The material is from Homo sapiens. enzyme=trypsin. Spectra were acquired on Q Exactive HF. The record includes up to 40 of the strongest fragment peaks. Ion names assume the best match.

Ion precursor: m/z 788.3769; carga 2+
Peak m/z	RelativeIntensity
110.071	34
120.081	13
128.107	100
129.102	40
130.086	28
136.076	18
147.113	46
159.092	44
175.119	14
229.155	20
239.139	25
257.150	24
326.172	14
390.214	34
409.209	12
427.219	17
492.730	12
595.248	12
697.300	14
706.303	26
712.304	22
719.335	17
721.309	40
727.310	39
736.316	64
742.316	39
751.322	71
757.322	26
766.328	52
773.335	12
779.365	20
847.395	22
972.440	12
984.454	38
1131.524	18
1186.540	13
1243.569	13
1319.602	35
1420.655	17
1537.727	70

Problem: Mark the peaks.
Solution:
128.107: a1
147.113: y1
159.092: immonium W
129.102: y1-H2O
984.454: y8
1319.602: y11
110.071: immonium H
390.214: y3
130.086: y1-NH3
239.139: b2-H2O
257.150: b2
847.395: y7
779.365: p-H2O²⁺
229.155: a2
1131.524: y9
1420.655: y12
719.335: y6
427.219: b4-H2O
326.172: b3-H2O
120.081: immonium F
1186.540: b10
1243.569: b11
492.730: y8²⁺
972.440: b8

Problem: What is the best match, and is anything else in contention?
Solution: (+42.01)-ITSTFHQDVDGWK
Estimated confidence: very likely
Not ruled out: nothing close